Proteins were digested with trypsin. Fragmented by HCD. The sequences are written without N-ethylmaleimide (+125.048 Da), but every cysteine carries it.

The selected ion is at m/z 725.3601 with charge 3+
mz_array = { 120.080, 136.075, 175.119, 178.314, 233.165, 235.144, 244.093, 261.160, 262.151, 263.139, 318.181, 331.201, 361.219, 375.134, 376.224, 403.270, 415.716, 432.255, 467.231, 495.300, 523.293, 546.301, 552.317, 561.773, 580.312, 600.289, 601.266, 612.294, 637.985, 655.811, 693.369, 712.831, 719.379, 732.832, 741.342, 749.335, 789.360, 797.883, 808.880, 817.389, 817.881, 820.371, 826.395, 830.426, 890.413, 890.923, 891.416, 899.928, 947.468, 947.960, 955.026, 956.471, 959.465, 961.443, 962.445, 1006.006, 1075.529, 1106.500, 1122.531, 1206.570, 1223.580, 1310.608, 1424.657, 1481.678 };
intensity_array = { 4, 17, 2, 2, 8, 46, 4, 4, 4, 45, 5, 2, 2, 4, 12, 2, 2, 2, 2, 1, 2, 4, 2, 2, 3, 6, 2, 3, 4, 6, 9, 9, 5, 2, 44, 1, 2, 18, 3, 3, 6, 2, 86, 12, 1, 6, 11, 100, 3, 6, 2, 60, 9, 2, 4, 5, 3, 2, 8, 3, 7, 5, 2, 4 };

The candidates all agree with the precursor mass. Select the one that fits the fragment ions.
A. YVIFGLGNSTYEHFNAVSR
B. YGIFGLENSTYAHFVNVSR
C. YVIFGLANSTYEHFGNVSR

A, sequence YVIFGLGNSTYEHFNAVSR. Looking at matched b and y ions, we get 26 for A, 4 for B and 14 for C.

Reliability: confident
Peak annotations: 120.08 immonium F, 136.08 immonium Y, 175.12 y(1), 233.17 int IF-CO, 235.14 a(2), 261.16 int IF, 262.15 y(2), 263.14 b(2), 318.18 int IFG, 361.22 y(3), 376.22 b(3), 415.72 y(7)++, 432.26 y(4), 495.30 a(4), 523.29 b(4), 546.30 y(5), 552.32 a(5), 561.77 y(9)++, 580.31 b(5), 600.29 y(16)+++, 612.29 y(10)++, 637.99 y(17)+++, 655.81 y(11)++, 693.37 y(6), 712.83 y(12)++, 797.88 y(14)++, 817.39 y(15)-H2O++, 817.88 y(15)-NH3++, 826.40 y(15)++, 830.43 y(7), 890.92 y(16)-H2O++, 891.42 y(16)-NH3++, 899.93 y(16)++, 947.47 y(17)-H2O++, 947.96 b(17)-H2O++, 956.47 y(17)++, 959.47 y(8), 1006.01 y(18)++, 1122.53 y(9), 1223.58 y(10), 1310.61 y(11), 1424.66 y(12)